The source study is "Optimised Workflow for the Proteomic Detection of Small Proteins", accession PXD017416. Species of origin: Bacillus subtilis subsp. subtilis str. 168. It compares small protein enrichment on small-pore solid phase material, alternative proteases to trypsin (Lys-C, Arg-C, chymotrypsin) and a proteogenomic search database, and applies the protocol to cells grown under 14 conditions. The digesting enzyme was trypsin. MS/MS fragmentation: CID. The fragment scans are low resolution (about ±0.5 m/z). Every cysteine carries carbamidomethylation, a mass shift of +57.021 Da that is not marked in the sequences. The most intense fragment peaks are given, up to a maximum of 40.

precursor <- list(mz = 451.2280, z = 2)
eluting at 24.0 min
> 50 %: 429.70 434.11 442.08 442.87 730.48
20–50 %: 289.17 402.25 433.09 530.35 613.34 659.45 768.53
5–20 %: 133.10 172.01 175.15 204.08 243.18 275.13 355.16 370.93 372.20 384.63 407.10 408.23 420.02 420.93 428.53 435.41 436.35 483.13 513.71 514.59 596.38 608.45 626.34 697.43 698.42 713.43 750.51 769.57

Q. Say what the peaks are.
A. 175.15 -> y1+ +R, 289.17 -> y2+ +N, 402.25 -> y3+ +L, 530.35 -> y4+ +Q, 659.45 -> y5+ +E, 730.48 -> y6+ +A, 172.01 -> b1+ +[Carbamyl]-Q, 243.18 -> b2+ +A, 372.20 -> b3+ +E, 613.34 -> b5+ +QL, 713.43 -> y6-NH3+, 355.16 -> b3-NH3+, 483.13 -> b4-NH3+, 596.38 -> b5-NH3+, 442.08 -> parent-H2O++

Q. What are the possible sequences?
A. [Carbamyl]-QAEQLNR
Match confidence: 85%
Alternative assignments: something else (prob. 15%)

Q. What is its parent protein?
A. Uncharacterized protein YtxH (ytxH, P40780), residues 145 to 151.